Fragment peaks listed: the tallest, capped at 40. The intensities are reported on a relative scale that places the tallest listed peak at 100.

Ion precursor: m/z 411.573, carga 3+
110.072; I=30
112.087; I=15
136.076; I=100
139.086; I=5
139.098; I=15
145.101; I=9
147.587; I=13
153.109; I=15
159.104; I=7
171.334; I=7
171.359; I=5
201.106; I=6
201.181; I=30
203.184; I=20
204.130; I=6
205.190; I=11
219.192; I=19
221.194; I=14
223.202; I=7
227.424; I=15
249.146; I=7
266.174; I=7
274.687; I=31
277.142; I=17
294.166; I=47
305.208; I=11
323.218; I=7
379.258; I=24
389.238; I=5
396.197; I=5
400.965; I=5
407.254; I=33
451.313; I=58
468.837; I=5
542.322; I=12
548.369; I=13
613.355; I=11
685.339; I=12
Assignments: y1 +K[iTRAQ8plex] = 451.31, y2 +P = 548.37, y2(2+) = 274.69, b2 +RH = 294.17, b2(2+) = 147.59, b3 +L = 407.25, b3(2+) = 204.13, b5 +YD = 685.34, b2-17 = 277.14, b3-18 = 389.24, a2 = 266.17, a3 = 379.26, imm H = 110.07, imm R-17 = 112.09, imm Y = 136.08
Candidate sequences:
- RHLYDPK[iTRAQ8plex]: likely
Precursor neutral mass: 1231.697 Da

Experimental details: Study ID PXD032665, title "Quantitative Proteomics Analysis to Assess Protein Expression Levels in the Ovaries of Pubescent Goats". Sample from Capra hircus. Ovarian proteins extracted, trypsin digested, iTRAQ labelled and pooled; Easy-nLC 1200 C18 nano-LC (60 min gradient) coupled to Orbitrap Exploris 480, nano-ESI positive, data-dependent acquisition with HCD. Recorded for this sample: strain: Anhui white goat; material: ovary; itraq mix: prepubertal and pubertal ovaries. Proteolysis was carried out with trypsin.